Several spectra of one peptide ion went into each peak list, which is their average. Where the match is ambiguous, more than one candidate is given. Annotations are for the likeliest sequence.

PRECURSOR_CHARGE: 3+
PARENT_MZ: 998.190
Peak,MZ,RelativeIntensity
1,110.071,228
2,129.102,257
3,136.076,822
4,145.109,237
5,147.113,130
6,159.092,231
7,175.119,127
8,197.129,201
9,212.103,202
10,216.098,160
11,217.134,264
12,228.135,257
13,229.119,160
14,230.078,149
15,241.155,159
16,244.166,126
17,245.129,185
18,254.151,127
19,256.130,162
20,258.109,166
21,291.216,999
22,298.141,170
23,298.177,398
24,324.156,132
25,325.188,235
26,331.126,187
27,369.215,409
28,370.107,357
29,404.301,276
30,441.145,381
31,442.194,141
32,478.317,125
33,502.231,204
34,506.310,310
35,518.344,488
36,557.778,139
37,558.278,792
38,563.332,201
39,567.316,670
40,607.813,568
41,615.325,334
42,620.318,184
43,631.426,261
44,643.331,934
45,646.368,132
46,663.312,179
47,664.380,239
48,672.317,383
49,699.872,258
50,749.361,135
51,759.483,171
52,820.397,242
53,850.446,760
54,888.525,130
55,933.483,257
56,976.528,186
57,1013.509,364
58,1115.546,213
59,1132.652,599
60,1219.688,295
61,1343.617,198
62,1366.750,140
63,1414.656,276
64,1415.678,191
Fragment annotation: 291.22: y1; 404.30: y2; 518.34: y3; 631.43: y4; 759.48: y5; 888.53: y6; 1132.65: y8; 1219.69: y9; 1366.75: y10; 506.31: b3; 563.33: b4; 664.38: b5; 850.45: b7; 1013.51: b8; 1343.62: b11; 1414.66: b12; 646.37: b5-H2O; 478.32: a3; 216.10: GTG internal; 331.13: TND internal; 502.23: PFEQ internal; 136.08: imm. Y; 145.11: intact tag; 1415.68: b12 isotope
Rank 1: (itraq4)-TFLGTGEYTNDAVIFSPFEQINIK(itraq4)
P(correct): 0.99
Other possibilities: nothing close
Mods: an iTRAQ 4-plex tag on the N-terminus and an iTRAQ 4-plex tag on K24; Elemental formula: C133[13C]6H210N30[15N]2O41; Monoisotopic mass: 2991.5473 Da; Intensity explained: 42%; Bond coverage: 16 of 23; Stretches of unproven order: T1-L3, G6-E7, T9-D11, V13-I14, P17-F18

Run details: This one is from Plasmodium falciparum. Dissociation method: HCD.